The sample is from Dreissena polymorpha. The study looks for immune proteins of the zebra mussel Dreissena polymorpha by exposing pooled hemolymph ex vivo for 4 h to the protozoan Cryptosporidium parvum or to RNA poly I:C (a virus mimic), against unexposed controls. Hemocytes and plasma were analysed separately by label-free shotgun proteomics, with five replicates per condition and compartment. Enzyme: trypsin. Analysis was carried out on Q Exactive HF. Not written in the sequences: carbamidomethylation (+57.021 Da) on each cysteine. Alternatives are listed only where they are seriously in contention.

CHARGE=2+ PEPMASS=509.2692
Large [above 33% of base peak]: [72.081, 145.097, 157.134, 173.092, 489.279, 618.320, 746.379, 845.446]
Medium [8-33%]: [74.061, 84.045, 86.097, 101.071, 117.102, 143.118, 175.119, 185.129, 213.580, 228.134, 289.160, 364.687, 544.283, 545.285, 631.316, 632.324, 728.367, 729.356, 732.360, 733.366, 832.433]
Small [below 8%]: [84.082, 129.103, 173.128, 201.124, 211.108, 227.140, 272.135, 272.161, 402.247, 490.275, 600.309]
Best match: TAVQESINR
Confidence: 99%
PTMs: none
Formula: C41H72N14O16
Error: -1.2 ppm
Share of listed intensity explained: 76%
Bonds covered: 7 of 8
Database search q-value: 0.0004
Species: Dreissena polymorpha
Peaks accounted for: immonium V (72.081) | a1 (74.061) | immonium E-H2O (84.045) | immonium L/I (86.097) | immonium Q (101.071) | a2 (145.097) | b2 (173.092) | SI-CO internal (173.128) | y1 (175.119) | SI internal (201.124) | VQ internal (228.134) | y2-NH3 (272.135) | b3 (272.161) | y2 (289.160) | y6-H2O^2 (364.687) | y3 (402.247) | y4 (489.279) | y5-H2O (600.309) | y5 (618.320) | y6-H2O (728.367) | y6-NH3 (729.356) | y6 (746.379) | y7 (845.446)